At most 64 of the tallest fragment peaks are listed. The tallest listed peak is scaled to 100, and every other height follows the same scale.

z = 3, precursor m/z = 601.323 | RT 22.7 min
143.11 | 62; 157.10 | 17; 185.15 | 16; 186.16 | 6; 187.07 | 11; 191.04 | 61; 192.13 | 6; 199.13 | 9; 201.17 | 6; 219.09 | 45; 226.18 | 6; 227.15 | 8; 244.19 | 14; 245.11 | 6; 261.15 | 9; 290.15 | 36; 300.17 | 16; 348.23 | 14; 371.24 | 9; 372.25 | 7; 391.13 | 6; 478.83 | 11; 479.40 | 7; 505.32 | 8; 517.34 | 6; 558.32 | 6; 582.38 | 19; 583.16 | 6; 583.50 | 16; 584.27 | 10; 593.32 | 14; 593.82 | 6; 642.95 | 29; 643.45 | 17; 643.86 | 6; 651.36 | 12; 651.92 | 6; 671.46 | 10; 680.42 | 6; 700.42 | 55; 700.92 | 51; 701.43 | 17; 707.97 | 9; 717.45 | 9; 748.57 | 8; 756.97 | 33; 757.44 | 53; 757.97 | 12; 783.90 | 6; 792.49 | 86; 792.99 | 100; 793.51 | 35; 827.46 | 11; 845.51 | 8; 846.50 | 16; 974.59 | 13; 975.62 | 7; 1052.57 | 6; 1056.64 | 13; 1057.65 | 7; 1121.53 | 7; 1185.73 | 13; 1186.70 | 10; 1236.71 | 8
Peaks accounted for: 792.49 y14 2+, 191.04 a2, 700.42 y12 2+, 219.09 b2, 290.15 b3, 756.97 y13 2+, 642.95 y11 2+, 348.23 y3, 593.32 y10 2+, 244.19 y2-NH3, 1185.73 y10, 1056.64 y9, 827.46 y7, 671.46 y6, 1186.70 y10 M+1, 261.15 y2, 505.32 y13 3+, 1057.65 y9 M+1, 479.40 b9-H2O 2+, 201.17 b2-H2O
Ranked matches:
  SMAIDVETQRPILSNK (0.99)
Monoisotopic mass: 1800.9404 Da
Backbone bonds with an ion: 10 of 15
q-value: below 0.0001
Protein match: Dihydroorotate dehydrogenase (pyrD, A9A3M4)
Order not shown by the fragments: S1-M2, T8-Q9, P11-L13, N15-K16

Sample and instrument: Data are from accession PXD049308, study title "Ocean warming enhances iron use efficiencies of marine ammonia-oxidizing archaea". Material from Nitrosopumilus maritimus SCM1 was analysed. The sample: strain: SCM1; material: whole cells; medium: trace metal clean medium with 1 mM ammonia. Digestion: trypsin. MS instrument: Orbitrap Fusion. Low-resolution MS/MS; allow 0.5 m/z on fragment masses.